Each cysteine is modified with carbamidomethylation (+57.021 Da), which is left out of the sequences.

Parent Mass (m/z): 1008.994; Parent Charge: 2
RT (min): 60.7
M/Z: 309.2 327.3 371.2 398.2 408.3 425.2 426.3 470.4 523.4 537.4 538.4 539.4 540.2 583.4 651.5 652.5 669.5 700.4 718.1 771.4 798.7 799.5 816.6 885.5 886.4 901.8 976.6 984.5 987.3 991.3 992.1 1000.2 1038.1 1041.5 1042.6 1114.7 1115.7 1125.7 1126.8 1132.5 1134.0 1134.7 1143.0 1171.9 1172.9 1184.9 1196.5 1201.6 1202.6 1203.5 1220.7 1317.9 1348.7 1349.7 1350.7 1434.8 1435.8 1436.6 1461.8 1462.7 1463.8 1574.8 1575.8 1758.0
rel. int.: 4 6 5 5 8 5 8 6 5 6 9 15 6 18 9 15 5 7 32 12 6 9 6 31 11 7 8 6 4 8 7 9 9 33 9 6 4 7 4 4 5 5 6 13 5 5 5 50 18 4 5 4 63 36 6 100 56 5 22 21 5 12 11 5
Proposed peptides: {"QSQVLLFCGVNAYEFGGK": "99%"}
Mods: only the fixed ones
Intensity explained: 55%
Bonds covered: 11 of 17
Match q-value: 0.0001
Organism: Trypanosoma brucei
Observed mass: 2015.973 Da
Peak assignments:
327.3	b3-NH3
408.3	y4
425.2	b4-H2O
426.3	b4-NH3
537.4	y5
538.4	b5-H2O
539.4	b5-NH3
540.2	b5-NH3 13C
651.5	b6-H2O
652.5	b6-NH3
669.5	b6
700.4	y6
771.4	y7
799.5	b7-NH3
816.6	b7
885.5	y8
886.4	y8 13C
976.6	b8
984.5	y9
1000.2	precursor-H2O 2+
1041.5	y10
1042.6	y10 13C
1114.7	b10-H2O
1132.5	b10
1201.6	y11
1202.6	y11 13C
1317.9	b12
1348.7	y12
1349.7	y12 13C
1461.8	y13
1574.8	y14
1575.8	y14 13C

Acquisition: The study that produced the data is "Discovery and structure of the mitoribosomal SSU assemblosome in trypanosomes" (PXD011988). Sample organism: Trypanosoma brucei brucei TREU927. Sample details: strain: TREU927; material: affinity-purified mitoribosomal small subunit assembly intermediate. The proteins had been digested by trypsin. Instrument used: LTQ Orbitrap Elite. MS2 resolution: low (0.5 m/z tolerance).